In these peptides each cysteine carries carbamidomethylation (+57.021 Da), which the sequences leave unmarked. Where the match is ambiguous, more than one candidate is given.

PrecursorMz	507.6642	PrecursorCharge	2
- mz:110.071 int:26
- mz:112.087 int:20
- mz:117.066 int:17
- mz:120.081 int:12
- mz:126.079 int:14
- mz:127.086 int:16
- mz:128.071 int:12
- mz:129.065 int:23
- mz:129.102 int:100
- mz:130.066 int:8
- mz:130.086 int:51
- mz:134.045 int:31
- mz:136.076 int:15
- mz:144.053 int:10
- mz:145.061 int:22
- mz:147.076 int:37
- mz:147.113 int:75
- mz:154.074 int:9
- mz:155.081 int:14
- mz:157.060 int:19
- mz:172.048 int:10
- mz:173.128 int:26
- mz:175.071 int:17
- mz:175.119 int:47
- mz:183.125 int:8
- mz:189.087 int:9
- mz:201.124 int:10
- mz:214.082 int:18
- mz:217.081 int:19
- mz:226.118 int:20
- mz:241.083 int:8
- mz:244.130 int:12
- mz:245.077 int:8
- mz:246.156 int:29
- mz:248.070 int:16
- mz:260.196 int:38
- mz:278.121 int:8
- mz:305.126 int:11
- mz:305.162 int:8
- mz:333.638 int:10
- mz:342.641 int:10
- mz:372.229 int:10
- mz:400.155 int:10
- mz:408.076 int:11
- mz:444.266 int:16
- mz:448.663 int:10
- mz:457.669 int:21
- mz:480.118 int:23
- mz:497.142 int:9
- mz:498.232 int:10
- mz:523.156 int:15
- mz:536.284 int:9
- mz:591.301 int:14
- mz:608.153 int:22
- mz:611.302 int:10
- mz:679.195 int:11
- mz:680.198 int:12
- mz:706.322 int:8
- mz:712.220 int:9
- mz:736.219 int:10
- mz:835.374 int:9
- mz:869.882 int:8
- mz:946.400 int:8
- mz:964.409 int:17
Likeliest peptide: GPAEAEATTD plus an iron(III) ion in place of three protons (+52.911 Da), site not determined
How sure: low, 40%
Lower-ranked matches: none close
Labelled peaks: a2 (127.086), y1 (134.045), b2 (155.081), y2-H2O (217.081), b3 (226.118), b4 (408.076), b6 (608.153), b7 (679.195)

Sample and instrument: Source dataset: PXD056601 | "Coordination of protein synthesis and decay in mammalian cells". Sample: Mus musculus. The study asks how changes in global protein synthesis rates alter protein degradation and dilution rates in mammalian cells. It combines live-cell imaging and modelling with label-free proteomics of mouse fibroblasts (NIH/3T3) and mouse embryonic stem cells (CGR8) treated with cycloheximide or DMSO vehicle. Protein cleavage by trypsin. The instrument in this experiment was Orbitrap Exploris 480; ions were fragmented by HCD.